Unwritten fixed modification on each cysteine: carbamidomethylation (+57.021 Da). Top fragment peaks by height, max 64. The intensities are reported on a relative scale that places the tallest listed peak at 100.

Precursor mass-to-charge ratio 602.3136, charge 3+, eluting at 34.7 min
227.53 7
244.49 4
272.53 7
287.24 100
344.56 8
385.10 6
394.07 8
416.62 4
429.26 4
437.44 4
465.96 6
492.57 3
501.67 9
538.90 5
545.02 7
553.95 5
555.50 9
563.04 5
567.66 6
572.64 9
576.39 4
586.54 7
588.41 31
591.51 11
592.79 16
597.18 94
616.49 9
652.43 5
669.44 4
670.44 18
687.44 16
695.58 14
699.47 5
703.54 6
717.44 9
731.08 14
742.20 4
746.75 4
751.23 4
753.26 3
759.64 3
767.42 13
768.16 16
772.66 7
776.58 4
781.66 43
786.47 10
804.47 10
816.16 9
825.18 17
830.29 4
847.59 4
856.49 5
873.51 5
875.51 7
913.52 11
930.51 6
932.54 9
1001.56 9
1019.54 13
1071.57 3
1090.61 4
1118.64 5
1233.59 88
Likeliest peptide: SRTASLTSAGSVDGSRPR
Confidence in the match: 99%
Modifications: none
Monoisotopic mass: 1803.9187 Da
Error: +0.1 ppm
Organism: Pogona vitticeps
Observed mass: 1803.919 Da
Stretches of unproven order: S1-R2, S5-L6, G14-R16
Annotated peaks: [(344.56, "y6(2+)"), (437.44, "y8(2+)"), (465.96, "y9(2+)"), (545.02, "y11(2+)"), (588.41, "a6"), (616.49, "b6"), (669.44, "y6-18"), (670.44, "y6-17"), (687.44, "y6"), (695.58, "y14(2+)"), (699.47, "b7-18"), (717.44, "b7"), (731.08, "y15(2+)"), (767.42, "b16(2+)"), (781.66, "y16(2+)"), (786.47, "y7"), (804.47, "b8"), (816.16, "b17(2+)"), (856.49, "y8-17"), (873.51, "y8"), (875.51, "b9"), (913.52, "y9-17"), (930.51, "y9"), (932.54, "b10"), (1001.56, "y10"), (1019.54, "b11"), (1071.57, "y11-17"), (1118.64, "b12"), (1233.59, "b13")]

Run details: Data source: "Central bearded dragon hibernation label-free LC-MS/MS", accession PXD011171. This one is from Pogona vitticeps. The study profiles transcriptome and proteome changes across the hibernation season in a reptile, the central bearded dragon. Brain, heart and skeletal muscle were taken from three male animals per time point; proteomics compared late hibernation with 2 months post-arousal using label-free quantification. Digestion protease: trypsin. The instrument used was Orbitrap Fusion Lumos. Fragment m/z values are accurate only to about 0.5.